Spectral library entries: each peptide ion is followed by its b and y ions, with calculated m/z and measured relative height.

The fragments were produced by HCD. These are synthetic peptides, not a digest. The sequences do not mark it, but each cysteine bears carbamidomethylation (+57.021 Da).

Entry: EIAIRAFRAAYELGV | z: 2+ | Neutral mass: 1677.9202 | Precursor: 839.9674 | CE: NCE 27
[1096.579, 0.16] y10
[781.428, 0.36] b14^2
[775.446, 1.00] y14^2
[752.917, 0.22] b13^2
[718.904, 0.10] y13^2
[696.375, 0.83] b12^2
[631.854, 0.09] b11^2
[626.844, 0.06] y11^2
[583.356, 0.11] b5
[550.322, 0.09] b10^2
[288.192, 0.10] y3
[243.134, 0.07] b2
[175.108, 0.07] y2
//

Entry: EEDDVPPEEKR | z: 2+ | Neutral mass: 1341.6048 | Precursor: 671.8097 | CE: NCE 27
[1084.527, 0.06] y9
[969.500, 0.03] y8
[854.473, 0.07] y7
[755.405, 1.00] y6
[658.352, 0.08] y5
[607.288, 0.02] y10^2
[588.215, 0.11] b5
[542.767, 0.03] y9^2
[489.146, 0.13] b4
[432.257, 0.02] y3
[427.740, 0.02] y7^2
[378.206, 0.17] y6^2
[374.119, 0.02] b3
[303.214, 0.04] y2
[259.092, 0.04] b2
[175.119, 0.02] y1
//

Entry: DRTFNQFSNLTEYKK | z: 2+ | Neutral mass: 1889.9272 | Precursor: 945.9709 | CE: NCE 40
[1453.671, 0.27] b12
[1324.628, 0.09] b11
[1223.580, 0.12] b10
[1110.496, 1.00] b9
[996.453, 0.42] b8
[982.520, 0.06] y8
[909.421, 0.50] b7
[762.353, 0.85] b6
[668.361, 0.15] y5
[634.294, 0.55] b5
[612.294, 0.20] b10^2
[567.314, 0.14] y4
[520.251, 0.23] b4
[498.730, 0.09] b8^2
[455.214, 0.11] b7^2
[438.271, 0.47] y3
[373.183, 0.15] b3
[275.208, 0.98] y2
[272.135, 0.17] b2
[147.113, 0.56] y1
//